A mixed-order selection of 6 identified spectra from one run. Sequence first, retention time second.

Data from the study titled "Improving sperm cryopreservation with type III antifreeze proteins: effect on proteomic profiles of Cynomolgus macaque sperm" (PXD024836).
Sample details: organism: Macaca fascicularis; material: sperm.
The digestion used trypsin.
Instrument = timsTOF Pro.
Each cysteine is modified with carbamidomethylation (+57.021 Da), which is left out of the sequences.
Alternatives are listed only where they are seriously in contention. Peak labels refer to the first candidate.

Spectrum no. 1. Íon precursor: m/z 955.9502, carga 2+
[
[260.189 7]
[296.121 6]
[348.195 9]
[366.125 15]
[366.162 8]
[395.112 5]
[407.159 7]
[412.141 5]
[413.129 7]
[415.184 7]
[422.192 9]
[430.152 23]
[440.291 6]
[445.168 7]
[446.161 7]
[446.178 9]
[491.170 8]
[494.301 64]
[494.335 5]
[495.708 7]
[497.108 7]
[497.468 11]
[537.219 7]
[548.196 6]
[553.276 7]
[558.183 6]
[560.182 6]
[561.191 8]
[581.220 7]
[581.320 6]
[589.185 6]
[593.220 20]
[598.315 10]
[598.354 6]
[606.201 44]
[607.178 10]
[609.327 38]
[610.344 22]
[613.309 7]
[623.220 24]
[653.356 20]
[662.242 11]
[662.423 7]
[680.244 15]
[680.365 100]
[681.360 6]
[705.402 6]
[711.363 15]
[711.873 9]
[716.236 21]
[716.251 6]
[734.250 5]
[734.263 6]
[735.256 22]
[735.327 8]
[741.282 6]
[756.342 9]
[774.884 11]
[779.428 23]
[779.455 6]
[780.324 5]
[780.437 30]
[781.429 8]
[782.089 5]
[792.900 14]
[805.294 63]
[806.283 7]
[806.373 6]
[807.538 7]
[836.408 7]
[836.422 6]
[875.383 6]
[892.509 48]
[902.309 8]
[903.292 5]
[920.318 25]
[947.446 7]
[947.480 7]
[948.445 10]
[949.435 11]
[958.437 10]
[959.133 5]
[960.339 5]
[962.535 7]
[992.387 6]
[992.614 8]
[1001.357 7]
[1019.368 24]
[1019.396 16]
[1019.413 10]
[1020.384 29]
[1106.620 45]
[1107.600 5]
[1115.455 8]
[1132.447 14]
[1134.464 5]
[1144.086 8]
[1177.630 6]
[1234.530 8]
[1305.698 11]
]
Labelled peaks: 260.189 = y2, 494.301 = y4, 609.327 = y5, 680.365 = y6, 779.428 = y7, 892.509 = y8, 1106.620 = y10, 1177.630 = y11, 1305.698 = y12, 653.356 = y12^2, 491.170 = b4, 606.201 = b5, 734.263 = b6, 805.294 = b7, 920.318 = b8, 1019.396 = b9, 1132.447 = b10, 589.185 = b5-NH3, 716.251 = b6-H2O, 902.309 = b8-H2O, 903.292 = b8-NH3, 1001.357 = b9-H2O, 1115.455 = b10-NH3, 947.446 = p-NH3^2, 366.125 = int(SYD), 430.152 = int(DQAD)
Proposed sequence: (pyro)-QESYDQADVLVADPHLK (prob. 99%)
RT: 45.8 min

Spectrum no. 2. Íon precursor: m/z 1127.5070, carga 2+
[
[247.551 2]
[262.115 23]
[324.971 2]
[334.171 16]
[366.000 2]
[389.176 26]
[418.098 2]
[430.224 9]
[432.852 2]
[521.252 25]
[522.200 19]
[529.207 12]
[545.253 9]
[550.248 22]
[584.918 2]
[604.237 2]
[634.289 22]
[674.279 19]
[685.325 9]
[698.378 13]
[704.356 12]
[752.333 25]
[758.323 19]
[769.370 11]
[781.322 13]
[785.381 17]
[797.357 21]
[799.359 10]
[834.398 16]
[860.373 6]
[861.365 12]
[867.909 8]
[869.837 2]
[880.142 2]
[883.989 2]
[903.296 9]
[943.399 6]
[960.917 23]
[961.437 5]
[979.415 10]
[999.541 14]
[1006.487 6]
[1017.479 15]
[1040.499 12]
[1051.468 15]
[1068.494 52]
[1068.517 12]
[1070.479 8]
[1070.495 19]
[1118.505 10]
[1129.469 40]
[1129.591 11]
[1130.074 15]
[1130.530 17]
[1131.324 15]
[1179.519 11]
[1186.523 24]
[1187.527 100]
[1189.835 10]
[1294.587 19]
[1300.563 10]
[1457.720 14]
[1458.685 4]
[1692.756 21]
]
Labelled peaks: 430.224 = y4, 545.253 = y5, 860.373 = y7, 961.437 = y8, 1186.523 = y10, 1457.720 = y13, 867.909 = y15^2, 960.917 = y16^2, 1017.479 = y17^2, 334.171 = b3, 634.289 = b5, 797.357 = b6, 1068.517 = b9, 943.399 = y8-H2O, 1051.468 = b9-NH3, 1692.756 = b14-NH3, 1118.505 = p-H2O^2
Proposed sequence: GYIWNYGTLPQTWEDPGEK (prob. 99%)
RT: 64.3 min

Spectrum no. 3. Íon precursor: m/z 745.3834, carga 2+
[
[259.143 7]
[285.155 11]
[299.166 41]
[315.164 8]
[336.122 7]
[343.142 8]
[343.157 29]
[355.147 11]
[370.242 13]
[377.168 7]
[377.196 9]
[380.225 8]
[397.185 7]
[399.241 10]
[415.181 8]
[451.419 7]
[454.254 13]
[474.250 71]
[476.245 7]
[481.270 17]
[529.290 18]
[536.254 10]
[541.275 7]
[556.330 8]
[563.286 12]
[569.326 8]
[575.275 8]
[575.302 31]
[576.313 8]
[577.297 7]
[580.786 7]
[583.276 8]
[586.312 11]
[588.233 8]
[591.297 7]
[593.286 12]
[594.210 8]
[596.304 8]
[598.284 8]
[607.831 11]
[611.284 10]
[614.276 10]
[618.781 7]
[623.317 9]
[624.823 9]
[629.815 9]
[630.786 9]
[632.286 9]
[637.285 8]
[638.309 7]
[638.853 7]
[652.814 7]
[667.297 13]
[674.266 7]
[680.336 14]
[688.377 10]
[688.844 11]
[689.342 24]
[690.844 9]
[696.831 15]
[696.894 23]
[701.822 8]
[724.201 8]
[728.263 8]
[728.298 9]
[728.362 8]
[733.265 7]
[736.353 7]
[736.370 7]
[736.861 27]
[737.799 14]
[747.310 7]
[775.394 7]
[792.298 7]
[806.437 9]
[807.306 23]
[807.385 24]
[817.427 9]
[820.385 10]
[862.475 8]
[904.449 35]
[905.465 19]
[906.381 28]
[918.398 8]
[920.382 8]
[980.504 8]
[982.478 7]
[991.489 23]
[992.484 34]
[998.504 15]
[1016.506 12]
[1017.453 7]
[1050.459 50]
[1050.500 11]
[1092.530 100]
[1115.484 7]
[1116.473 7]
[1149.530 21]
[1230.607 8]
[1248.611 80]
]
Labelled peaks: 377.196 = y3, 474.250 = y4, 575.302 = y5, 688.377 = y6, 817.427 = y7, 904.449 = y8, 991.489 = y9, 1092.530 = y10, 596.304 = y11^2, 1248.611 = y12, 624.823 = y12^2, 688.844 = y13^2, 299.166 = b3, 586.312 = b6, 1016.506 = b10, 1230.607 = y12-H2O, 680.336 = y13-NH3^2, 380.225 = b4-H2O, 481.270 = b5-H2O, 998.504 = b10-H2O, 736.370 = p-H2O^2, 736.861 = p-NH3^2, 285.155 = int(QGV)
Proposed sequence: LQGVTSSELTPETK (prob. 99%)
RT: 22.2 min

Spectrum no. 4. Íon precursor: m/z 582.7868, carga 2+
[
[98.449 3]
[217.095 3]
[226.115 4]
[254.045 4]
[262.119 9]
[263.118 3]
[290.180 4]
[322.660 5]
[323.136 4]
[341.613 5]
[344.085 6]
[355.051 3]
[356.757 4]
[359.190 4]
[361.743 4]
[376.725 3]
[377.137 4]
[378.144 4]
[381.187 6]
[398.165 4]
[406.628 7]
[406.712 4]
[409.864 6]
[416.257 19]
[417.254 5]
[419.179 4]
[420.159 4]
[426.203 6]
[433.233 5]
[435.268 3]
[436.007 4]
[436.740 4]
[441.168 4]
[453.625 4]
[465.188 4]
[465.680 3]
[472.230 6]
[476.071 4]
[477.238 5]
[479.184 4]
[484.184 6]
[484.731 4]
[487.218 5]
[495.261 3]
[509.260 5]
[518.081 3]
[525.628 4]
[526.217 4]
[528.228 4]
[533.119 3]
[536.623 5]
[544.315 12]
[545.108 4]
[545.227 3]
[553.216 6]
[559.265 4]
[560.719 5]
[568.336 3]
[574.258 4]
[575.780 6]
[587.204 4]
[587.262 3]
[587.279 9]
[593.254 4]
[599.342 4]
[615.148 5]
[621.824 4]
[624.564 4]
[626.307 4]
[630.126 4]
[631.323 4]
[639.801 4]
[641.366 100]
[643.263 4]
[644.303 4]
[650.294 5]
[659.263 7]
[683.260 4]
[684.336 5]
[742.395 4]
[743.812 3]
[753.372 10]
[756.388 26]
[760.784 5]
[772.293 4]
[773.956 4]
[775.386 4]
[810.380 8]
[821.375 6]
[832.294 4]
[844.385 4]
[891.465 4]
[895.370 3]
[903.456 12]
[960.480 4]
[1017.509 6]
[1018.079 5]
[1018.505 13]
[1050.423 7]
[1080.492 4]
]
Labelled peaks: 416.257 = y4, 544.315 = y5, 641.366 = y6, 756.388 = y7, 903.456 = y8, 960.480 = y9, 1017.509 = y10, 509.260 = y10^2, 262.119 = b3, 472.230 = y9-NH3^2, 398.165 = int(DPQG)
Proposed sequence: FGGFDPQGALR (prob. 99%)
RT: 36.8 min

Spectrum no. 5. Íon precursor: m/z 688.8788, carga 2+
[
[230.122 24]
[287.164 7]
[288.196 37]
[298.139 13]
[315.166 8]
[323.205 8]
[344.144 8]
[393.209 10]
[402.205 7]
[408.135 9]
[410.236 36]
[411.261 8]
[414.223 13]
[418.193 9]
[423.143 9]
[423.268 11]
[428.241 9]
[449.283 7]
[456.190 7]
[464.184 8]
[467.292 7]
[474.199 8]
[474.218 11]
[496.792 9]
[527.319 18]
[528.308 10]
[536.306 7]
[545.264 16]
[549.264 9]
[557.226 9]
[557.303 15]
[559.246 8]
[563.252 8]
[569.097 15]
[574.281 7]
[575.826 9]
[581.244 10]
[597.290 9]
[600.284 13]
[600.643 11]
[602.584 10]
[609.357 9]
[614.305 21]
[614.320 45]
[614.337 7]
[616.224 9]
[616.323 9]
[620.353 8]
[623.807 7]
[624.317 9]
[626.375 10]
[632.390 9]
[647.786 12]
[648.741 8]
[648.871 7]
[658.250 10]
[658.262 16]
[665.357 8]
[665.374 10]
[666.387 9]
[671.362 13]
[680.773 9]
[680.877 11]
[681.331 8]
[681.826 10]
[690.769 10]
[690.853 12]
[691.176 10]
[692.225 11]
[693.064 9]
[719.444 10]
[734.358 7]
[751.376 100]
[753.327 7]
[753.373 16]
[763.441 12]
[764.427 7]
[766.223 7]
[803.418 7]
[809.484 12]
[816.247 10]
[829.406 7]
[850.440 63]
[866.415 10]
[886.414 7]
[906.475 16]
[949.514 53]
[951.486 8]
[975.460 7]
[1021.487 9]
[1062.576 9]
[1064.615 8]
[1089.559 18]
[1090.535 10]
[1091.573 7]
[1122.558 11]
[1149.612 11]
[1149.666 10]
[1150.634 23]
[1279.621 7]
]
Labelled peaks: 288.196 = y2, 557.303 = y5, 614.320 = y6, 751.376 = y7, 850.440 = y8, 949.514 = y9, 1062.576 = y10, 1149.612 = y11, 315.166 = b3, 428.241 = b4, 527.319 = b5, 626.375 = b6, 763.441 = b7, 1089.559 = b11, 597.290 = y6-NH3, 734.358 = y7-NH3, 298.139 = b3-NH3, 410.236 = b4-H2O, 609.357 = b6-NH3, 287.164 = a3, 449.283 = int(LVVH)
Proposed sequence: NLSLVVHGPGDLR (prob. 99%)
RT: 33.3 min

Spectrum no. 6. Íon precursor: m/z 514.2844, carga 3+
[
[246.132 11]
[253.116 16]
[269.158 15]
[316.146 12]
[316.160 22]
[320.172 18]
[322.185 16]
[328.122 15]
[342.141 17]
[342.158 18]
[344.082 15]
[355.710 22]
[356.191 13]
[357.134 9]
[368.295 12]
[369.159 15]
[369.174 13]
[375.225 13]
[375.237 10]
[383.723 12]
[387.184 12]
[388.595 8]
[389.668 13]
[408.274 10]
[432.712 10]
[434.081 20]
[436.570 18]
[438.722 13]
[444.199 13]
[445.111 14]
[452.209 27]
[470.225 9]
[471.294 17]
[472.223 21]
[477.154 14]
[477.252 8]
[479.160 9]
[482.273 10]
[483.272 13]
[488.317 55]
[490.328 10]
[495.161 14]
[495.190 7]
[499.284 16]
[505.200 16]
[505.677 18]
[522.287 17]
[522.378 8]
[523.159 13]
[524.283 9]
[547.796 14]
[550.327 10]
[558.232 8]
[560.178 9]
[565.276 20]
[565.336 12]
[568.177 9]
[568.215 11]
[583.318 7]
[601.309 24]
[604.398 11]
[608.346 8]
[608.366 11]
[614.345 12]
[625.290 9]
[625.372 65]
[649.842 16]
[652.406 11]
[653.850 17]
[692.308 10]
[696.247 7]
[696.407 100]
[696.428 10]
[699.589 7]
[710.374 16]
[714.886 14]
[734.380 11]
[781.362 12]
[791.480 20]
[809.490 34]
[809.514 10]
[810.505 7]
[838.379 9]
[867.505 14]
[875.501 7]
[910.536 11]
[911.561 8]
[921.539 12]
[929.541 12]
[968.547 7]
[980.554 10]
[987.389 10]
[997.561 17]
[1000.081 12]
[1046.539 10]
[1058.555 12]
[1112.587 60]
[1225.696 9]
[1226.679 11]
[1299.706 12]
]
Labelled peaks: 375.237 = y3, 488.317 = y4, 625.372 = y5, 696.407 = y6, 809.490 = y7, 910.536 = y8, 997.561 = y9, 499.284 = y9^2, 1112.587 = y10, 1225.696 = y11, 316.160 = b3, 471.294 = y4-NH3, 608.346 = y5-NH3, 791.480 = y7-H2O, 980.554 = y9-NH3, 547.796 = y10-H2O^2, 316.146 = int(LDS), 322.185 = int(IAH), 387.184 = int(ALDS)
Proposed sequence: LMALDSTIAHLSLR (prob. 99%)
RT: 56.0 min